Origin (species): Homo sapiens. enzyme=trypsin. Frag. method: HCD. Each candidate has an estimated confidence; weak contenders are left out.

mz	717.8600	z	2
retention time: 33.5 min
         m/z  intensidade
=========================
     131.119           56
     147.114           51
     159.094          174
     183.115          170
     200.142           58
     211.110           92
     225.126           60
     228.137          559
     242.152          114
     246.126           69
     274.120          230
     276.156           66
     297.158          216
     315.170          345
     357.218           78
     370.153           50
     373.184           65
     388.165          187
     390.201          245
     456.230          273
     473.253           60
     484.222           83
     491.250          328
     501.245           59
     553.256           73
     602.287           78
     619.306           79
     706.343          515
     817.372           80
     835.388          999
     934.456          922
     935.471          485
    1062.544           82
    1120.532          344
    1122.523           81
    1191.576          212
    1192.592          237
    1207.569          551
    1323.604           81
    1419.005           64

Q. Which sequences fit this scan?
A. INSWVESKTNEK
Match confidence: 90%

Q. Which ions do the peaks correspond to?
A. 147.114 [y1], 159.094 [imm. W], 200.142 [a2], 211.110 [b2-NH3], 228.137 [b2], 276.156 [y2], 297.158 [b3-H2O], 315.170 [b3], 370.153 [int. NSW-H2O], 388.165 [int. NSW], 390.201 [y3], 473.253 [a4], 484.222 [b4-NH3], 491.250 [y4], 501.245 [b4]

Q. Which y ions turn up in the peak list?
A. y1, y2, y3 and y4.

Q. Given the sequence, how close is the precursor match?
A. We calculate m/z 717.8648, so the error is -6.7 ppm.

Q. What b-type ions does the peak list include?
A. b2, b3 and b4.

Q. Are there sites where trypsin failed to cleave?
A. The count is 1, after K8.